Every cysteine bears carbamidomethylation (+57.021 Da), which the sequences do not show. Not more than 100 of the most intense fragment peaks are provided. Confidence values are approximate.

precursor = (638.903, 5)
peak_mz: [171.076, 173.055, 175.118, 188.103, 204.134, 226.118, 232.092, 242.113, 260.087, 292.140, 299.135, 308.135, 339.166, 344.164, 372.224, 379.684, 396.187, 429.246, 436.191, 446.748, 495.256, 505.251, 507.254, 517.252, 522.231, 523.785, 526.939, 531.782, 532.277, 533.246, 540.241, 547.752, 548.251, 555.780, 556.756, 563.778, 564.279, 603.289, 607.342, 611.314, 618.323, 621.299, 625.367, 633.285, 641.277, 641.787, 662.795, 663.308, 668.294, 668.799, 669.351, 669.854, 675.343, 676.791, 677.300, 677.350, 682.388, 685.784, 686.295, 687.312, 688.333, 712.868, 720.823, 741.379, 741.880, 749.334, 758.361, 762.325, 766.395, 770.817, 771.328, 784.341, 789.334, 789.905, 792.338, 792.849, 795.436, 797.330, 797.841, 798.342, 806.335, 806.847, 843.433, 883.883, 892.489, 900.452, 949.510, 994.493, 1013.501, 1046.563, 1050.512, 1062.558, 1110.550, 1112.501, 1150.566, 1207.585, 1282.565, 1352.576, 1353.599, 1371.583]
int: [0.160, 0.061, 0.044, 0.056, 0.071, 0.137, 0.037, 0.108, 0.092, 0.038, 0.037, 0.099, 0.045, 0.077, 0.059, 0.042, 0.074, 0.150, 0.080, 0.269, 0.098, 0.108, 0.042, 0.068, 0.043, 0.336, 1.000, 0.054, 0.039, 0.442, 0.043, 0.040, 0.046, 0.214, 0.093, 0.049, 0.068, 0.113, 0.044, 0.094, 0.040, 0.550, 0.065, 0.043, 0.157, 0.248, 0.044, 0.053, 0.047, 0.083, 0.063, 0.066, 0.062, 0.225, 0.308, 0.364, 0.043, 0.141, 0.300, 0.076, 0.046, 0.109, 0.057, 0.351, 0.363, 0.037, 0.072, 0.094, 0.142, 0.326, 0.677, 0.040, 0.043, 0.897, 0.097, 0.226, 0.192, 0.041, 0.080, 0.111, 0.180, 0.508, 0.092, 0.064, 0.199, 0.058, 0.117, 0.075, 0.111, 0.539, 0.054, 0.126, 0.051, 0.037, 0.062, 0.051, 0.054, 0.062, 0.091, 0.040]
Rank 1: DGSPGGKGDRGENGSP(+15.99)GAPGAP(+15.99)GHPGPP(+15.99)GPVGPAGK, 30%; or DGSPGGKGDRGENGSP(+15.99)GAPGAPGHP(+15.99)GPP(+15.99)GPVGPAGK, 5%
Identified fragments (best match):
ion	m/z
P(+15.99)G internal	171.076
b2	173.055
y2	204.134
GAP internal	226.118
a3	232.092
GSP internal	242.113
b3	260.087
GHP internal	292.140
GSPG internal	299.135
P(+15.99)GH internal	308.135
P(+15.99)GAP internal	339.166
y4	372.224
P(+15.99)GAPG internal	396.187
y5	429.246
y10++	446.748
y12++	523.785
y18+++	526.939
PGAP(+15.99)GH internal	533.246
y7	625.367
y15++	677.350
y8	682.388
b15++	686.295
y16++	712.868
y17++	741.379
y17++ iso1	741.880
b17-H2O++	762.325
b9	771.328
y18++	789.905
y9	795.436
b18-H2O++	797.841
b18-NH3++	798.342
b18++	806.847
b20++	883.883
y10	892.489
y11	949.510
y12	1046.563
b25-H2O++	1112.501
b15	1371.583

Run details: Taxonomy: Homo sapiens. Peptides were generated by digestion with trypsin. How were the spectra acquired? On Orbitrap Fusion Lumos, using HCD.